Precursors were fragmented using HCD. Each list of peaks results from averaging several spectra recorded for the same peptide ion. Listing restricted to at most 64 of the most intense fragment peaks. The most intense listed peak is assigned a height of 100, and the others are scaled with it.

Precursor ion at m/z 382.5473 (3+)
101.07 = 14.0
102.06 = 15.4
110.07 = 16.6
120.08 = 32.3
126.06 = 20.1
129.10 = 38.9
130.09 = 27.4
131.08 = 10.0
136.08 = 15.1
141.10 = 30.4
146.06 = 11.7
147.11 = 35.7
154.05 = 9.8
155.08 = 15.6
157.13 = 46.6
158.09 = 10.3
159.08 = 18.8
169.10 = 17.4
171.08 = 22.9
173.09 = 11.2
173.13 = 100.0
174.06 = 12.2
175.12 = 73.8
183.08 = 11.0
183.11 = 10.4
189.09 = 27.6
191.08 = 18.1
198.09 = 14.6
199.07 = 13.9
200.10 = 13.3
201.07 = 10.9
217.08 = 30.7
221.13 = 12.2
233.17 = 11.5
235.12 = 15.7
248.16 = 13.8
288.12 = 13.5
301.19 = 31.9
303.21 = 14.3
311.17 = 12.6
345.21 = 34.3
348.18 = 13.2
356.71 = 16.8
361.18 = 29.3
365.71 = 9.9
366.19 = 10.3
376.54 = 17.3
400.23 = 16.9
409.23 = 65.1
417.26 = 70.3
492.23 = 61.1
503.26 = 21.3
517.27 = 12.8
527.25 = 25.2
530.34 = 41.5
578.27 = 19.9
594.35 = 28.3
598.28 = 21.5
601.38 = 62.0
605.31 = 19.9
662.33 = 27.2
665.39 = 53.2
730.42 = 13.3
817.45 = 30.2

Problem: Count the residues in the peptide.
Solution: Residues: 10.

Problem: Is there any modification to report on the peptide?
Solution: No modification to report.

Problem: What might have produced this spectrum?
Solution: {"QSISEAINKR": 0.99}

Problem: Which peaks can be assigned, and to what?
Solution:
ion	m/z
y1+	175.12
y3+	417.26
y7++	409.23
y5+	601.38
y4+	530.34
y5++	301.19
y7+	817.45
b5-H2O+	527.25
b6-H2O+	598.28
p-H2O+++	376.54
y3-NH3+	400.23
y6-H2O++	356.71
immonium E	102.06
b2-H2O+	198.09
y2+	303.21
a1+	101.07
b2-NH3+	199.07
internal SEA	288.12
y6+	730.42
b3-H2O+	311.17
y1-NH3+	158.09
y6++	365.71

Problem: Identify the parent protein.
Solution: UPF0229 protein YeaH (yeaH, P76235), residues 32 to 41.

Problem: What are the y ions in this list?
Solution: y1, y2, y3, y4, y5, y6 and y7.

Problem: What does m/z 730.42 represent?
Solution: m/z 730.42 is y6+: the last 6 residues (EAINKR), charge 1+.